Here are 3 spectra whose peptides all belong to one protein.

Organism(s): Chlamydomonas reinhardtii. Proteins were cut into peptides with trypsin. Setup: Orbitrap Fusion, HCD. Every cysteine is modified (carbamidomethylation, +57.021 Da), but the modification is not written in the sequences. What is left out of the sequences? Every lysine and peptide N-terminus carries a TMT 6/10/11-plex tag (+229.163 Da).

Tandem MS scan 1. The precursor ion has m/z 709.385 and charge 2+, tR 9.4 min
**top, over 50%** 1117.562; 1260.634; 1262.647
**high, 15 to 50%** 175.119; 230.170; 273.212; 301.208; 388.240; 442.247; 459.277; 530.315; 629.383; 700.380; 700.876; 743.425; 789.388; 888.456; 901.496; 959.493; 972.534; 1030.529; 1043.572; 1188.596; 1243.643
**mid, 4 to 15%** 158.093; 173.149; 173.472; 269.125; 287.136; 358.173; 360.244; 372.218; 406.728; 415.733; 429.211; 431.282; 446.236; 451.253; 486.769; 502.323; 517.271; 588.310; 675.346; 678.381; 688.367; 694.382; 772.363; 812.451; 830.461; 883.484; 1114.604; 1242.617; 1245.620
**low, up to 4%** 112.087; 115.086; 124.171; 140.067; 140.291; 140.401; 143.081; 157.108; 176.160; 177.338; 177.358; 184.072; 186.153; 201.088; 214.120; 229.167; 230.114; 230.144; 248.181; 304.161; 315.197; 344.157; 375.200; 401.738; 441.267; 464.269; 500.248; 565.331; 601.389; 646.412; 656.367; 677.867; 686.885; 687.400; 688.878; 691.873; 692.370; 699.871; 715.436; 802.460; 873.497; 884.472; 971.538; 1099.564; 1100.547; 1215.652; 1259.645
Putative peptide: ASAAVNSAAAAER
Posterior probability: 99%
What each peak is:
- 1117.562: y12
- 175.119: y1
- 230.170: tag ion
- 530.315: b4
- 301.208: b1
- 629.383: b5
- 700.876: precursor-NH3^2+
- 700.380: precursor-H2O^2+
- 959.493: y10
- 1030.529: y11
- 888.456: y9
- 972.534: b9
- 789.388: y8
- 459.277: b3
- 1043.572: b10
- 388.240: b2
- 901.496: b8
- 1243.643: b12
- 743.425: b6
- 273.212: a1
- 830.461: b7
- 675.346: y7
- 1114.604: b11
- 358.173: y3-NH3
- 287.136: y2-NH3
- 588.310: y6
- 431.282: a3
- 772.363: y8-NH3
- 812.451: b7-H2O
- 517.271: y5
- 883.484: b8-H2O
- 446.236: y4
- 158.093: y1-NH3
- 360.244: a2
- 429.211: y4-NH3
- 502.323: a4
- 201.088: int(AE)
- 375.200: y3
- 601.389: a5
- 500.248: y5-NH3
- 230.114: int(SAA)
- 873.497: a8
- 112.087: imm R-NH3
- 304.161: y2
- 802.460: a7
- 214.120: int(VN)
- 441.267: b3-H2O
- 143.081: int(AA)
- 115.086: int(AA-CO)
- 344.157: int(NSAA)
- 884.472: b8-NH3
- 715.436: a6
- 1215.652: a12
- 157.108: y1-H2O

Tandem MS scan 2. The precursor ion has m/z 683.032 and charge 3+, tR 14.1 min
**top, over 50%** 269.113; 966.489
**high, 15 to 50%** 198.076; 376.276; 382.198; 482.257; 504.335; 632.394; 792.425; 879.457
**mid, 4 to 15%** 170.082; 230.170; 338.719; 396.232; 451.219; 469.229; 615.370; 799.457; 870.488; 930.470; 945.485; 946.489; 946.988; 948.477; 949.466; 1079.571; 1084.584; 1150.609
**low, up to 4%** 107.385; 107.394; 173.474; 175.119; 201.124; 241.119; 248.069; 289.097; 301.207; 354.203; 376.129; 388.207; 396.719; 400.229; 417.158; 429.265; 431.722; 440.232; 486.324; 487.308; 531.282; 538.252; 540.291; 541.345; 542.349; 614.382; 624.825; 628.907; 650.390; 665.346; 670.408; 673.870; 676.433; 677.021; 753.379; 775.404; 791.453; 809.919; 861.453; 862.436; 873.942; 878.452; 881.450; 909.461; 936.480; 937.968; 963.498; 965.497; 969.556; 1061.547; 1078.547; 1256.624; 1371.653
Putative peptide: AQLQEAVDGDDGSKR
Posterior probability: 99%
What each peak is:
- 482.257: y7^2+
- 338.719: y4^2+
- 946.489: y7-NH3
- 1084.584: b8
- 945.485: y7-H2O
- 396.232: y5^2+
- 230.170: tag ion
- 799.457: b5
- 870.488: b6
- 1371.653: b11
- 670.408: b4
- 677.021: precursor-H2O^3+
- 429.265: b2
- 542.349: b3
- 1256.624: b10
- 1078.547: y8
- 963.498: y7
- 301.207: b1
- 624.825: y10^2+
- 791.453: y5
- 175.119: y1
- 676.433: y4
- 873.942: y14^2+
- 753.379: y12^2+
- 809.919: y13^2+
- 969.556: b7

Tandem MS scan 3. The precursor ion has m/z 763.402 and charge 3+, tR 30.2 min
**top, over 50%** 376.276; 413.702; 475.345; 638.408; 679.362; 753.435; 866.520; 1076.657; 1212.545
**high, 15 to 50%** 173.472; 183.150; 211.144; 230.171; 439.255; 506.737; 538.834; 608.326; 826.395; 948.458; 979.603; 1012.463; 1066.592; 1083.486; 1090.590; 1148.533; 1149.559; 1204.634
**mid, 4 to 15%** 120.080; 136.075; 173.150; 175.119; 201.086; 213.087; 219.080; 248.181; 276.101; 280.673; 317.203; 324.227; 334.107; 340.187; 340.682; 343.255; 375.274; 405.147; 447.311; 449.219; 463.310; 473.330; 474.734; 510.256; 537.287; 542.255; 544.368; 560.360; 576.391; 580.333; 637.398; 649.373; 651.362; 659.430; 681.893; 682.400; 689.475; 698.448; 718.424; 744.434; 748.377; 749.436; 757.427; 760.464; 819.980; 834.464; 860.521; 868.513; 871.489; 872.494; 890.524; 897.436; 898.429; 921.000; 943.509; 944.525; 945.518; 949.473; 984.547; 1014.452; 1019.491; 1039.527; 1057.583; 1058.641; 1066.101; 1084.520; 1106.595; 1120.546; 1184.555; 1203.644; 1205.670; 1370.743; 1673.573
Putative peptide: SYGAAM(ox)ADAEPLIDYVK
Posterior probability: 99%
What each peak is:
- 1076.657: y7
- 753.435: y4
- 679.362: b5
- 376.276: y1
- 1212.545: b10
- 638.408: y3
- 866.520: y5
- 475.345: y2
- 608.326: b4
- 211.144: int(PL)
- 1012.463: b8
- 183.150: int(PL-CO)
- 826.395: b6
- 230.171: tag ion
- 439.255: int(PLID)
- 979.603: y6
- 948.458: b8-CH4SO
- 538.834: y7^2+
- 136.075: imm Y
- 340.187: int(EPL)
- 897.436: b7
- 334.107: int(M(ox)AD)
- 537.287: b3
- 324.227: int(PLI)
- 201.086: int(AE)
- 219.080: int(AM(ox))
- 651.362: a5
- 580.333: a4
- 405.147: int(AM(ox)AD)
- 1058.641: y7-H2O
- 317.203: b1

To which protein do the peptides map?
Uncharacterized protein (CHLRE_12g534050v5, A0A2K3D506).

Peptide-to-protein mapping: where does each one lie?
ASAAVNSAAAAER (18-30), SYGAAMADAEPLIDYVK (178-194), AQLQEAVDGDDGSKR (195-209).

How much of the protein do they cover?
Covered: 45 of 618 residues = 7%.